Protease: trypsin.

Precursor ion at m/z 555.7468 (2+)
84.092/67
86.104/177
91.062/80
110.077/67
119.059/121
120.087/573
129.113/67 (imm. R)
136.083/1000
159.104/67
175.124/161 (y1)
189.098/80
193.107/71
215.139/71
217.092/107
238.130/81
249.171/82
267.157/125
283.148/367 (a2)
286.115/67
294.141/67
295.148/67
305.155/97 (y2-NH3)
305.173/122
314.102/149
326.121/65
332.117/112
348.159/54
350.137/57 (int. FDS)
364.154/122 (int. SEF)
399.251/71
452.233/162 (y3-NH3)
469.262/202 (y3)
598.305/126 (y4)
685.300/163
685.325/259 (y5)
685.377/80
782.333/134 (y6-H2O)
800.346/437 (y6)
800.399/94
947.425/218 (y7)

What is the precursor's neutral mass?
In daltons, 1109.479, from (m/z − 1.00728) × 2.

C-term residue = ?
R, arginine.

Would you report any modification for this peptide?
Modifications to report: none.

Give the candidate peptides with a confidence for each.
YFDSEFFR (99%)

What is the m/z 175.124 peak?
m/z 175.124 is due to y1, that is, the last residue (R), charge 1+.